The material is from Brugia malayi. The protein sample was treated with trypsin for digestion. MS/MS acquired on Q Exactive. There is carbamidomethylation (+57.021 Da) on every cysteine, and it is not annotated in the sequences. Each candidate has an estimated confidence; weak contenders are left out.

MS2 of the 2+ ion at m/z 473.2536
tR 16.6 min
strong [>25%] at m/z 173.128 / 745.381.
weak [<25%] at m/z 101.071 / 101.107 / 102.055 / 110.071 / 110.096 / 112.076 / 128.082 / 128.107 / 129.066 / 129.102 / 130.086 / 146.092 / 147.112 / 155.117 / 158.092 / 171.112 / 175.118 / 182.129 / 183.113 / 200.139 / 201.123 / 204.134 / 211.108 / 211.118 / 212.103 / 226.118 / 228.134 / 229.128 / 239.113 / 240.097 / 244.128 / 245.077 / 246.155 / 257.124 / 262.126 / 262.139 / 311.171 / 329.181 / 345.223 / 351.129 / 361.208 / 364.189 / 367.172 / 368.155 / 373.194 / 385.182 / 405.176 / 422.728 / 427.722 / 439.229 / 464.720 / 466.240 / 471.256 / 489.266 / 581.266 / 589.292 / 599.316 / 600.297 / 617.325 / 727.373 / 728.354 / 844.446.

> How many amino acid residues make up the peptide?
Residues: 8.

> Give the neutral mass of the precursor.
944.493 Da, obtained as 2 × (m/z − 1.00728).

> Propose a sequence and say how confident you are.
TVQQQVDK
Match probability: 0.99

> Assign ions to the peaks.
147.112 y1; 262.139 y2; 361.208 y3; 489.266 y4; 617.325 y5; 745.381 y6; 373.194 y6++; 844.446 y7; 422.728 y7++; 201.123 b2; 329.181 b3; 129.102 y1-H2O; 130.086 y1-NH3; 244.128 y2-H2O; 471.256 y4-H2O; 599.316 y5-H2O; 600.297 y5-NH3; 727.373 y6-H2O; 728.354 y6-NH3; 364.189 y6-H2O++; 183.113 b2-H2O; 311.171 b3-H2O; 439.229 b4-H2O; 173.128 a2; 200.139 int(VQ-CO); 228.134 int(VQ); 229.128 int(QQ-CO); 257.124 int(QQ); 385.182 int(QQQ); 101.071 Imm-Q; 101.107 Imm-K

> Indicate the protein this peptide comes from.
non-specific serine/threonine protein kinase (bma-unc-22, A0A0K0JSP5), residues 734 to 741.

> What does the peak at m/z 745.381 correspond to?
m/z 745.381 = y6; the last 6 residues (QQQVDK), charge 1+.

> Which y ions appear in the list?
y1, y2, y3, y4, y5, y6 and y7.

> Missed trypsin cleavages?
The peptide contains none.